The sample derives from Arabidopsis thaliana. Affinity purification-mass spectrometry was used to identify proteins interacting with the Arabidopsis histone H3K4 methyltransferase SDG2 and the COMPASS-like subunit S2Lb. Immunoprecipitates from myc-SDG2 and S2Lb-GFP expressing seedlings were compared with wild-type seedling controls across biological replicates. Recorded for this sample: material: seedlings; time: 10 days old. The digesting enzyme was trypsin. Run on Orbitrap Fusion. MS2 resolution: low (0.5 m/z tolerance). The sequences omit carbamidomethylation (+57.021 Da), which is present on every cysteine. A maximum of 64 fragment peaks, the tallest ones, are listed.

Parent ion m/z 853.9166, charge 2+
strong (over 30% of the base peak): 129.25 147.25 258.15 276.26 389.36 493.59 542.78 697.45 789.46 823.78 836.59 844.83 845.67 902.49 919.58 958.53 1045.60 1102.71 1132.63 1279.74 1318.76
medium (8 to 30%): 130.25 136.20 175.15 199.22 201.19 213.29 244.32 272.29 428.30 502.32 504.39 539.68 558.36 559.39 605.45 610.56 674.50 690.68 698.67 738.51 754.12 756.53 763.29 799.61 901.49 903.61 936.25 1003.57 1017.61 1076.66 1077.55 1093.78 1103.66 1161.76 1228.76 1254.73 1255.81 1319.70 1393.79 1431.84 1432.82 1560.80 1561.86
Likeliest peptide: (+42.01)-RNDTMELTVTDIEK, 45%
Peak identities: 844.83 prec-H2O++, 1318.76 b11, 147.25 y1, 129.25 y1-H2O, 276.26 y2, 389.36 y3, 1279.74 y11, 1102.71 b9, 789.46 b6, 902.49 b7, 1319.70 b11 M+1, 1161.76 y10-NH3, 1431.84 b12, 1432.82 b12 M+1, 199.22 b1, 1003.57 b8, 1561.86 b13 M+1, 1560.80 b13, 605.45 y5, 1103.66 b9 M+1, 428.30 b3, 502.32 b8++, 903.61 b7 M+1, 504.39 y4